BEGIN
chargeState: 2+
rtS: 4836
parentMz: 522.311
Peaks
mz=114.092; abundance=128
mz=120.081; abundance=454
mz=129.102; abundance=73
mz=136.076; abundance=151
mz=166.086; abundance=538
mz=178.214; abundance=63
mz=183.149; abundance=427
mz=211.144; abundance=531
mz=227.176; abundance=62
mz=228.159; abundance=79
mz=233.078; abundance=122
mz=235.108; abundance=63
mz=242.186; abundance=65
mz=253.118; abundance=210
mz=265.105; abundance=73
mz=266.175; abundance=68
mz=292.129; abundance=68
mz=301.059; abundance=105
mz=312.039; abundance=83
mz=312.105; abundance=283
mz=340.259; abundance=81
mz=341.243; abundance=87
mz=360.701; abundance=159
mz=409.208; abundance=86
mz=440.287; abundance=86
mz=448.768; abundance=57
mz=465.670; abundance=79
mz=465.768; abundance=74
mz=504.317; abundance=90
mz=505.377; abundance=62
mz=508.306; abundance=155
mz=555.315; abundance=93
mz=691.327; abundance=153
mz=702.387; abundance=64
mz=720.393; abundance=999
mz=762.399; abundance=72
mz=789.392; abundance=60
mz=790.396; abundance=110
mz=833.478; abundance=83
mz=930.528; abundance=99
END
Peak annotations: 720.393 y6+, 166.086 y1+, 211.144 b2+, 120.081 F immonium, 183.149 a2+, 360.701 y6++, 930.528 y8+, 555.315 internal PTLKD, 504.317 b5-H2O+, 409.208 y3+, 440.287 internal PTLK, 833.478 y7+, 465.768 y8++, 242.186 internal LK, 702.387 y6-H2O+
Match: IPIPTLKDF
Estimated probability: 99%
Mods: none | Molecular formula: C51H82N10O13 | Calculated mass: 1042.6063 Da | Share of listed intensity explained: 60% | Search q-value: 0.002 | Source protein: Tropomodulin-3 (TMOD3, Q9NYL9) | Protein positions: 211-219 | Species: Homo sapiens | Residues the ladder does not order: P4-L6, K7-D8

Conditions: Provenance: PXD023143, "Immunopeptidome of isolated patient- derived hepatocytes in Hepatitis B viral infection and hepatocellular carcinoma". Biological source: Homo sapiens. No enzymatic digestion preceded the measurement of these peptides. Recorded with HCD fragmentation (instrument: Orbitrap Fusion Lumos).